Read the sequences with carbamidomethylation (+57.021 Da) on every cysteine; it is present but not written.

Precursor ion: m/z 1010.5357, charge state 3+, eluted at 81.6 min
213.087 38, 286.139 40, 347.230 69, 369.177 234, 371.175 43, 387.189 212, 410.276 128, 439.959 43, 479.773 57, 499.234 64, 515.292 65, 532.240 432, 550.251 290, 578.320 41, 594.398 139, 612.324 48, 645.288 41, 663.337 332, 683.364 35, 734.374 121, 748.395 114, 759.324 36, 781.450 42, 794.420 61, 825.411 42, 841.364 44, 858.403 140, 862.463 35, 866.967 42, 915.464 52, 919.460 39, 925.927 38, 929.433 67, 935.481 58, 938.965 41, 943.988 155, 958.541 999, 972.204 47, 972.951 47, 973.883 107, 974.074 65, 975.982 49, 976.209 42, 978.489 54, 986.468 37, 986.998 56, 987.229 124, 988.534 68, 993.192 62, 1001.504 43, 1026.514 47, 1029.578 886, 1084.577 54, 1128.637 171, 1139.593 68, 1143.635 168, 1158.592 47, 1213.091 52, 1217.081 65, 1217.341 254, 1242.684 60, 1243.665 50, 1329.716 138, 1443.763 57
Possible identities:
  [+43.0058]-IETYIAKPALPGTSTNSNVAPLCQITVK | 0.99
Mods: carbamylation on the N-terminus
Calculated monoisotopic mass: 3028.5903 Da
Protein match: Zinc finger and BTB domain-containing protein 38 (ZBTB38, Q8NAP3)
Protein positions: 815-842
Species: Homo sapiens
Neutral mass: 3028.585 Da
Matched peaks: 958.541: y8 | 1029.578: y9 | 532.240: b4-H2O | 663.337: b5 | 550.251: b4 | 369.177: b3-H2O | 387.189: b3 | 1128.637: y10 | 1143.635: b10 | 943.988: y18++ | 1329.716: y12 | 410.276: internal IAKP | 734.374: b6 | 748.395: y6 | 347.230: y3 | 515.292: y9++ | 499.234: internal PLCQ | 1242.684: y11 | 935.481: y18-NH3++ | 1443.763: y13 | 479.773: y8++ | 1084.577: y21++ | 1213.091: b23-NH3++ | 371.175: internal PLC | 286.139: b2 | 862.463: b7

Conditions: The sample material stems from Homo sapiens. The sample: strain: U2OS; treatment: hydroxyurea; time: 24 h; extract: His10-SUMO-2 conjugate purification (denaturing). Digestion of the proteins employed trypsin. Tandem mass spectra were obtained by HCD.